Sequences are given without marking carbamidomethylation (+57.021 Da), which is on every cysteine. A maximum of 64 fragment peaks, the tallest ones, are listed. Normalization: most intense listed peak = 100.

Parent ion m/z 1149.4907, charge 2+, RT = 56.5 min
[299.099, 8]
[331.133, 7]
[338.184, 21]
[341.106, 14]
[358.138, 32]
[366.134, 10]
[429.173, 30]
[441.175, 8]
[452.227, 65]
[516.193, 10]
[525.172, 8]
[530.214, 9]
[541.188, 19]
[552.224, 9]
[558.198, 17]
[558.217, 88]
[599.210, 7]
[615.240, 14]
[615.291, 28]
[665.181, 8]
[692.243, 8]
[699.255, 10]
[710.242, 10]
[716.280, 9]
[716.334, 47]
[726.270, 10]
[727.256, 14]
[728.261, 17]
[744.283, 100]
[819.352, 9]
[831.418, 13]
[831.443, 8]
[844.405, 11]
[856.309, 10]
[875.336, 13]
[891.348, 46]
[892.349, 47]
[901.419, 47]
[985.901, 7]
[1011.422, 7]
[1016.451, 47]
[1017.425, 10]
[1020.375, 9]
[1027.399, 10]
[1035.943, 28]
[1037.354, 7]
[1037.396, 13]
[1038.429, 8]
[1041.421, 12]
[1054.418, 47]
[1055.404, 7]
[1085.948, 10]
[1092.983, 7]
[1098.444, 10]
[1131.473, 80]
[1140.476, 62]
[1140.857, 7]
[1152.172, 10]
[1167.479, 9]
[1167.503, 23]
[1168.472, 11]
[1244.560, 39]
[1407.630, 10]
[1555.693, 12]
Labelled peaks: 338.184 [y2+ +YR], 452.227 [y3+ +N], 615.291 [y4+ +Y], 716.334 [y5+ +T], 844.405 [y6+ +Q], 901.419 [y7+ +G], 1016.451 [y8+ +D], 1131.473 [y9+ +D], 1244.560 [y10+ +L], 1407.630 [y11+ +Y], 358.138 [b3+ +NNE], 429.173 [b4+ +A], 558.217 [b5+ +E], 615.240 [b6+ +G], 744.283 [b7+ +E], 891.348 [b8+ +F], 1054.418 [b9+ +Y], 1167.503 [b10+ +L], 341.106 [b3-NH3+], 541.188 [b5-NH3+], 726.270 [b7-H2O+], 727.256 [b7-NH3+], 1037.396 [b9-NH3+], 1140.476 [parent-H2O++], 892.349 [b8+ M+1]
First choice: NNEAEGEFYLDDGQTYNYR (high, 99%)
Calculated monoisotopic mass: 2296.9509 Da | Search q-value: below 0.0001 | Precursor neutral mass: 2296.967 Da | Order taken from the database: N1-E3, Y18-R19

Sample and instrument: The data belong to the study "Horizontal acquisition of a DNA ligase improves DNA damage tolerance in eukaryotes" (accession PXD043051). The sample comes from Adineta vaga. Recorded for this sample: material: whole animal soluble protein extract. Digestion protease: trypsin. Acquired on timsTOF Pro.